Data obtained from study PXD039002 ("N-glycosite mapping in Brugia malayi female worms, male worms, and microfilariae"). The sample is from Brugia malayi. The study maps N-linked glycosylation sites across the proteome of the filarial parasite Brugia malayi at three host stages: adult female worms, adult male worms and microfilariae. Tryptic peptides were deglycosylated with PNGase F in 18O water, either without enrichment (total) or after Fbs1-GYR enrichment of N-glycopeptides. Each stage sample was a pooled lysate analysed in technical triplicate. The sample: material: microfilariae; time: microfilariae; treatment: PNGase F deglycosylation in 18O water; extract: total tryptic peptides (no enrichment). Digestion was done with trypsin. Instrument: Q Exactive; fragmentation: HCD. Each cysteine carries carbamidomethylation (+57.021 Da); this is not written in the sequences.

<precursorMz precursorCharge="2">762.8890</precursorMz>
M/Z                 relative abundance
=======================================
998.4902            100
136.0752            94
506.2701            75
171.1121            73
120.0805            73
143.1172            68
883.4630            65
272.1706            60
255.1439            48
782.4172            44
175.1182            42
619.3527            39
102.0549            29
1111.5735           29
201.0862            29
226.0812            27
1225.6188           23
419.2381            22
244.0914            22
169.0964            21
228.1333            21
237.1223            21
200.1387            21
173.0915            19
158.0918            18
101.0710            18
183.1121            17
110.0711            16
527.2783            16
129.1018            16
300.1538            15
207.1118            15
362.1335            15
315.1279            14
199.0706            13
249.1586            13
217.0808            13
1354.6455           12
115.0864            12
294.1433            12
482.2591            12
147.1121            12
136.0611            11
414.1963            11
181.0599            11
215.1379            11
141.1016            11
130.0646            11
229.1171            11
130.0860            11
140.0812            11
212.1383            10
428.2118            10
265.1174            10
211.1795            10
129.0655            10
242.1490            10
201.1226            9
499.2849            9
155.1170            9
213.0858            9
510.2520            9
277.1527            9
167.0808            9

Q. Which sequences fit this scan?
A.
1. VAENLDTYISFPR	confident, 99%

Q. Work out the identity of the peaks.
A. y_1 at 175.1182, y_2 at 272.1706, y_3 at 419.2381, y_4 at 506.2701, y_5 at 619.3527, y_6 at 782.4172, y_7 at 883.4630, y_8 at 998.4902, y_9 at 1111.5735, y_10 at 1225.6188, b_2 at 171.1121, b_3 at 300.1538, b_4 at 414.1963, b_5 at 527.2783, y_1-NH3 at 158.0918, y_2-NH3 at 255.1439, b_5-NH3 at 510.2520, a_2 at 143.1172, a_5 at 499.2849, internal AE-CO at 173.0915, internal IS-H2O at 183.1121, internal DT-H2O at 199.0706, internal NL-CO at 200.1387, internal AE at 201.0862, internal IS at 201.1226, internal DT at 217.0808, internal EN-H2O at 226.0812, internal NL at 228.1333, internal LD at 229.1171, internal TY-CO at 237.1223, internal EN at 244.0914, internal YI-CO at 249.1586, internal TY at 265.1174, internal YI at 277.1527, internal AEN at 315.1279, internal AENL at 428.2118, E immonium at 102.0549, F immonium at 120.0805, Y immonium at 136.0752

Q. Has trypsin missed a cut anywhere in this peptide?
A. The peptide contains none.

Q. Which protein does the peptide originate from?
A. Multifunctional fusion protein (Bma-alh-6, A0A0J9Y7J2), residues 305 to 317.

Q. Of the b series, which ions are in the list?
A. b2, b3, b4 and b5.

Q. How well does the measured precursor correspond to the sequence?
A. Theory gives m/z 762.8883; the error is then +0.9 ppm.